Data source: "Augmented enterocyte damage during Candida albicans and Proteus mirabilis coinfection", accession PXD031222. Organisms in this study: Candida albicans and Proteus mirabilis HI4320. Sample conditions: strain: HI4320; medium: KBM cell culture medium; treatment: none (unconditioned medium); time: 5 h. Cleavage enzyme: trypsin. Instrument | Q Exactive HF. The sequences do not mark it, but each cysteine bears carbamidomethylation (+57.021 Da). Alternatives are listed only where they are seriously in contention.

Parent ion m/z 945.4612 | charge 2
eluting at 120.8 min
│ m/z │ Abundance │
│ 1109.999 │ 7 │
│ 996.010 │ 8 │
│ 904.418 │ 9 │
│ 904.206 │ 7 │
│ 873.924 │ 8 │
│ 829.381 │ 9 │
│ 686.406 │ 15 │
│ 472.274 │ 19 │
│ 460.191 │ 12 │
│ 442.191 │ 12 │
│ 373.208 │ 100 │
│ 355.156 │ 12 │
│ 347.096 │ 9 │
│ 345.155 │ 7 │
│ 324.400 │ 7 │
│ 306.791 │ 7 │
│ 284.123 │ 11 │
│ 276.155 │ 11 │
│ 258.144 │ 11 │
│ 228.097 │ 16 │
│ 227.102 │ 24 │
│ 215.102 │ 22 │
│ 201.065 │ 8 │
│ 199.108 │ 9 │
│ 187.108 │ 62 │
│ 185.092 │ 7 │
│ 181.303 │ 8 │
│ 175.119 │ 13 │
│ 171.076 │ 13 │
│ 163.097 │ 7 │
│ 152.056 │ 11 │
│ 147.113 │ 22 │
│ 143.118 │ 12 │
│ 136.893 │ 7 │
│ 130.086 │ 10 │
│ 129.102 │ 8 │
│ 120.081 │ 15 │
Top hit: DVSTGIGDDCAILTVPEK
P(correct): 90%
Competing matches: n/a
Modifications: only the fixed ones
Molecular formula: C79H132N20O31S
Monoisotopic mass: 1888.9088 Da
Precursor mass error: -0.5 ppm
Intensity explained: 62%
Protein match: Thiamine-monophosphate kinase (thiL, B4EU21)
Location: 22-39
Organism: Proteus mirabilis
Precursor neutral mass: 1888.908 Da
Stretches of unproven order: D1-V2, S3-I12, L13-T14
Peaks accounted for: {"y1": 147.113, "y2": 276.155, "y3": 373.208, "y4": 472.274, "y6": 686.406, "b2": 215.102, "y1-H2O": 129.102, "y1-NH3": 130.086, "y2-H2O": 258.144, "b3-H2O": 284.123, "b5-H2O": 442.191, "a2": 187.108, "int(PE-CO)": 199.108, "int(PE)": 227.102, "int(CAI)": 345.155}